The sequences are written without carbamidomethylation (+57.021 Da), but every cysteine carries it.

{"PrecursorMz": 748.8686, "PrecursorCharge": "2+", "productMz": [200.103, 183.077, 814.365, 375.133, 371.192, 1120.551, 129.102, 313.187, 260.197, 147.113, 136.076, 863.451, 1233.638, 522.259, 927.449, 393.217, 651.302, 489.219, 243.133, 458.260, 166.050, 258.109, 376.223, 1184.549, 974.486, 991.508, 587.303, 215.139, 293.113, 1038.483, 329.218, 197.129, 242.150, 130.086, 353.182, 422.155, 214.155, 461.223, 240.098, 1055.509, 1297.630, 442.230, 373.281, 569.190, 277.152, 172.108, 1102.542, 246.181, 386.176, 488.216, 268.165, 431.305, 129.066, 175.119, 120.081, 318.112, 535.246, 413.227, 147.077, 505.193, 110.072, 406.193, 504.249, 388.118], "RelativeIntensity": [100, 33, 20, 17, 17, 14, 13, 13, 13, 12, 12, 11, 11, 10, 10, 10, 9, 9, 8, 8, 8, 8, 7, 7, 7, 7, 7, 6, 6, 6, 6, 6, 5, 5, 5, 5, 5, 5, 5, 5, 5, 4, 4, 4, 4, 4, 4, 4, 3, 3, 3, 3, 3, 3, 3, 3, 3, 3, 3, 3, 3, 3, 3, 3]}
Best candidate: AQIEQIYEEM[Oxidation]VK (99%)
PTMs: oxidation on M10
Formula: C65H105N15O23S
Error: -0.1 ppm
Share of listed intensity explained: 78%
Backbone bonds with an ion: 10 of 11
Precursor neutral mass: 1495.723 Da
Peak labels: 200.10 (b2); 183.08 (b2-NH3); 814.37 (y6); 371.19 (int. QIE); 1120.55 (y9-CH4SO); 129.10 (y1-H2O); 313.19 (b3); 147.11 (y1); 136.08 (Imm-Y); 863.45 (y7-CH4SO); 1233.64 (y10-CH4SO); 522.26 (y4); 927.45 (y7); 393.22 (y3); 651.30 (y5); 243.13 (int. IE); 458.26 (y4-CH4SO); 258.11 (int. EQ); 1184.55 (y9); 991.51 (y8-CH4SO); 587.30 (y5-CH4SO); 215.14 (int. IE-CO); 293.11 (int. YE); 1038.48 (y8-NH3); 329.22 (y3-CH4SO); 242.15 (int. QI); 130.09 (y1-NH3); 353.18 (int. QIE-H2O); 422.16 (int. YEE); 214.16 (int. QI-CO); 240.10 (int. EQ-H2O); 1055.51 (y8); 1297.63 (y10); 442.23 (b4); 569.19 (int. YEEM[Oxidation]); 277.15 (int. IY); 172.11 (a2); 246.18 (y2); 505.19 (int. EEM[Oxidation]V); 504.25 (y4-H2O)

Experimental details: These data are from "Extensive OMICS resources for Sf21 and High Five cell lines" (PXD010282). Species in the dataset: Spodoptera frugiperda and Trichoplusia ni. Experimental condition: strain: Sf21; material: cells; extract: tryptic peptides, high pH reversed-phase prefractionated; method: MaxQuant Andromeda peak list, HCD FTMS. The proteins had been digested by trypsin. Fragment m/z values are singly charged equivalents where a charge could be assigned, and as recorded otherwise.